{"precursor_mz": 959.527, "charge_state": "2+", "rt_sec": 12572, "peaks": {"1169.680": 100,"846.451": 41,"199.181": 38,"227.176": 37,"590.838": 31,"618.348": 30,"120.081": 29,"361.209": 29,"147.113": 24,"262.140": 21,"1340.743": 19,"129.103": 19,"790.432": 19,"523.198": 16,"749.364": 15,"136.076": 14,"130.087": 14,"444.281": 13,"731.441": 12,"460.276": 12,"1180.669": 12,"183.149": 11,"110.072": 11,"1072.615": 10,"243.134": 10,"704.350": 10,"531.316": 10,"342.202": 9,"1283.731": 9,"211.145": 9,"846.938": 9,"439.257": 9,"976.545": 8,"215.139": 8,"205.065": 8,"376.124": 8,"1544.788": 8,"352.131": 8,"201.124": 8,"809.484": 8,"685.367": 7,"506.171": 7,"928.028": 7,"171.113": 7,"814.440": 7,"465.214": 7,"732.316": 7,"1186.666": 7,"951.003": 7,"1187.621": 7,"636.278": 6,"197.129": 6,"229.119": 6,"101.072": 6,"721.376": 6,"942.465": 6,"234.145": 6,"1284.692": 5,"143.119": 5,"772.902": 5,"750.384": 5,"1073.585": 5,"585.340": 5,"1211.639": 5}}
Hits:
  ILFGM[Oxidation]GNPLLDISAVVDK, probability 90%
Mods: oxidation on M5
Theoretical neutral mass: 1917.0281 Da
Explained intensity: 70%
Bonds covered: 14 of 17
From protein: Adenosine kinase (ADK, P55263)
Taxon: Homo sapiens
Peak identities: 147.113 is y1 | 262.140 is y2 | 361.209 is y3 | 460.276 is y4 | 531.316 is y5 | 618.348 is y6 | 731.441 is y7 | 846.451 is y8 | 1072.615 is y10 | 1169.680 is y11 | 585.340 is y11 2+ | 1283.731 is y12 | 1340.743 is y13 | 1544.788 is y15 | 772.902 is y15 2+ | 227.176 is b2 | 749.364 is b7 | 1187.621 is b11 | 129.103 is y1-H2O | 130.087 is y1-NH3 | 685.367 is b7-CH4SO | 942.465 is b9-NH3 | 199.181 is a2 | 721.376 is a7 | 951.003 is parent-NH3 2+ | 143.119 is int(AV-CO) | 171.113 is int(AV) | 183.149 is int(PL-CO) | 201.124 is int(IS) | 205.065 is int(GM[Oxidation]) | 211.145 is int(PL) | 229.119 is int(LD) | 342.202 is int(LLD) | 352.131 is int(FGM[Oxidation]) | 439.257 is int(PLLD) | 465.214 is int(LFGM[Oxidation]) | 120.081 is imm(F)

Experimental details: The sample was prepared from Homo sapiens. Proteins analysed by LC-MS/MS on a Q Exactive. Experimental condition: method: Q Exactive, LC-MS/MS. Ions fragmented via HCD.